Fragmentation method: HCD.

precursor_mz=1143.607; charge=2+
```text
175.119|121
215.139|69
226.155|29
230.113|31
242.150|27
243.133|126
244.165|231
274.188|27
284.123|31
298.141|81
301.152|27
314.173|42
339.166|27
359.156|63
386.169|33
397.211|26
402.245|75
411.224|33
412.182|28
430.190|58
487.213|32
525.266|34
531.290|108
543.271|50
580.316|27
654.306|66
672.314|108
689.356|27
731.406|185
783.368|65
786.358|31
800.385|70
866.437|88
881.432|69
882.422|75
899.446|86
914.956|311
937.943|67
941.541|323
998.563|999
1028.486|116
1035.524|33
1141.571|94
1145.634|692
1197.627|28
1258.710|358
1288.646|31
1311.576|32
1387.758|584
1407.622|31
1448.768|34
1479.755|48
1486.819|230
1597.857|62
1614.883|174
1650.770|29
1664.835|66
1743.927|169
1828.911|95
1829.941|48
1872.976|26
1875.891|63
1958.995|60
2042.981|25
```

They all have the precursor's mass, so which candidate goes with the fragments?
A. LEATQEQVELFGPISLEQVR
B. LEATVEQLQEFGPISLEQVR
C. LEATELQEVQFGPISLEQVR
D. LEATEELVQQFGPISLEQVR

(A)
Matches among the b and y ions: 22 for A, 12 for B, 12 for C and 12 for D.

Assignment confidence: secure, 99%
Identified fragments: [(175.119, "y1"), (274.188, "y2"), (402.245, "y3"), (531.290, "y4"), (731.406, "y6"), (941.541, "y8"), (998.563, "y9"), (1145.634, "y10"), (1258.710, "y11"), (1387.758, "y12"), (1486.819, "y13"), (1614.883, "y14"), (1743.927, "y15"), (243.133, "b2"), (314.173, "b3"), (543.271, "b5"), (672.314, "b6"), (800.385, "b7"), (899.446, "b8"), (1028.486, "b9"), (1141.571, "b10"), (1288.646, "b11"), (1597.857, "y14-NH3"), (397.211, "b4-H2O"), (525.266, "b5-H2O"), (654.306, "b6-H2O"), (881.432, "b8-H2O"), (882.422, "b8-NH3"), (215.139, "a2"), (230.113, "int(TQ)"), (301.152, "int(ATQ)"), (359.156, "int(TQE)"), (386.169, "int(QEQ)"), (430.190, "int(EATQ)"), (487.213, "int(TQEQ)")]